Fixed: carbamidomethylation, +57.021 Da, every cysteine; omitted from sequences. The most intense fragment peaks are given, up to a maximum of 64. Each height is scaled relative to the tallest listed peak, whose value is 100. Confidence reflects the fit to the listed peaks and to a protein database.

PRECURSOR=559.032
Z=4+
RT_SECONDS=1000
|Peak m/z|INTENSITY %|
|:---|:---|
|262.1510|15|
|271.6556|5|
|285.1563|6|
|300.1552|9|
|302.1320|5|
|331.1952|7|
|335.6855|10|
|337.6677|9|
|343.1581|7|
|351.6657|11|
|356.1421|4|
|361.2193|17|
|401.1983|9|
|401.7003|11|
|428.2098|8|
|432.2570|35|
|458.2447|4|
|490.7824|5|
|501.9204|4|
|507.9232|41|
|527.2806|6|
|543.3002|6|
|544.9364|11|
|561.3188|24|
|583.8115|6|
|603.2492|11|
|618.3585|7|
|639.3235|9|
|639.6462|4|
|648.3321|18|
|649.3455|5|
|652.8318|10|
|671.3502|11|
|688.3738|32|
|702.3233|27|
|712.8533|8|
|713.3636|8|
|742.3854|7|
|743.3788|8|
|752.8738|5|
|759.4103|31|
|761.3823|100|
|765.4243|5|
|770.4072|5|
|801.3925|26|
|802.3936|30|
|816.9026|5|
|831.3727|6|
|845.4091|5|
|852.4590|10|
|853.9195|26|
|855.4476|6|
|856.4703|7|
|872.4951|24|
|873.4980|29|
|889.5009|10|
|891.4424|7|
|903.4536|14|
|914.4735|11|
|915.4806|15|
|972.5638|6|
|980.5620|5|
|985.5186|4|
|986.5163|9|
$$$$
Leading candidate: ALDQVGQPEEADKSFSEVKR
Confidence: secure, 99%
Chemical formula: C95H153N27O35; Calculated monoisotopic mass: 2232.1022 Da; Share of listed intensity explained: 36%; Bond coverage: 11 of 19; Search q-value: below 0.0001; Measured neutral mass: 2232.099 Da
Ion assignments: int(QVG) 285.1563, b3 300.1552, int(DQV) 343.1581, int(PEE) 356.1421, b4 428.2098, y8^2 490.7824, y13^3 507.9232, b5 527.2806, y10^2 583.8115, y5 618.3585, y11-18^2 639.3235, y11^2 648.3321, y12^2 712.8533, y13-17^2 752.8738, y13^2 761.3823, y6 765.4243, y14-17^2 816.9026, y15-17^2 845.4091, y7 852.4590, y15^2 853.9195, y16^2 903.4536
Probably mixed in: DKACQVVLAQQAVSR (3+, m/z 558.29): y2 262.1510, y3 361.2193, y4 432.2570, y6 688.3738, b6 702.3233, y7 759.4103, b7 801.3925, y8 872.4951, b8 914.4735, b9 985.5186

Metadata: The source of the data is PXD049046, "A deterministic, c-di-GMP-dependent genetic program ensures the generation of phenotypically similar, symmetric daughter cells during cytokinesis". Sample species: Myxococcus xanthus. Sample conditions: material: cells; treatment: biotin 100 µM and cephalexin 35 µg/ml; time: 4 h; medium: 1% CTT liquid medium; extract: streptavidin enrichment of biotinylated proteins, on-bead tryptic digest. The enzyme used for digestion was trypsin. The spectra come from Orbitrap Exploris 480, and fragmentation was by HCD.